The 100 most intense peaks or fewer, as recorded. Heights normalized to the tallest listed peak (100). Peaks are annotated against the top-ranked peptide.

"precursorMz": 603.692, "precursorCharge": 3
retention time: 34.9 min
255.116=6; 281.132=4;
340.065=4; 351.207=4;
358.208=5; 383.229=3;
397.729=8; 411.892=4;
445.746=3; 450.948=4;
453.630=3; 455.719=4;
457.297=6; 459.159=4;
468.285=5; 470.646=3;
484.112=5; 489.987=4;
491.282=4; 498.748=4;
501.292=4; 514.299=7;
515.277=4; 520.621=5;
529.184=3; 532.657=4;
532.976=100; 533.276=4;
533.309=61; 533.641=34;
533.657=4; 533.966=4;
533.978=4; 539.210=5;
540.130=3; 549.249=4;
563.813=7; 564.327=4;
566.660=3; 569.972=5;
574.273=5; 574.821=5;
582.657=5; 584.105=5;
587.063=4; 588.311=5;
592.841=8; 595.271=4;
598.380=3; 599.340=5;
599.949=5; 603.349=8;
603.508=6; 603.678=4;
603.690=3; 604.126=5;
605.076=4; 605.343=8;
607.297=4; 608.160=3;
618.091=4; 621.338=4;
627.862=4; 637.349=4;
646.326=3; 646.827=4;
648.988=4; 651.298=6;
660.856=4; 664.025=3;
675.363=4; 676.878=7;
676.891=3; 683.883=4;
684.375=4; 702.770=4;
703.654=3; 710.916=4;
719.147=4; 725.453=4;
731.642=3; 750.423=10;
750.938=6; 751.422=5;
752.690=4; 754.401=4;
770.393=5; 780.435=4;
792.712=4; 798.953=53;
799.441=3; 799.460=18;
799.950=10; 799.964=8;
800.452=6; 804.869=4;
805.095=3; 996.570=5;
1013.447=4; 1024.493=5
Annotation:
m/z 358.21: y3 +PNK
m/z 676.89: y12²⁺
m/z 750.42: y13²⁺ +F
m/z 798.95: y14²⁺ +P
m/z 532.98: y14³⁺
m/z 603.69: precursor³⁺
m/z 533.31: y14³⁺+i
m/z 533.64: y14³⁺+2i
m/z 533.98: y14³⁺+3i
m/z 799.46: y14²⁺+i
m/z 799.96: y14²⁺+2i
Sequence: LVPFVGRVHIGYLPNK
Match confidence: 0.85
Modified residues: none
Monoisotopic mass: 1808.0461 Da
Matched intensity: 43%
Bond coverage: 4 of 15
Protein match: GTP cyclohydrolase 1 (Gch1, Q05915)
Position in protein: 136-151
Precursor neutral mass: 1808.054 Da

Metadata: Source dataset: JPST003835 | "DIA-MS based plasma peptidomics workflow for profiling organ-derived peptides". This sample is of Mus musculus origin. Experimental condition: material: liver; extract: endogenous peptide extract. These are peptides measured without any protease digest. Mass spectrometer: timsTOF HT.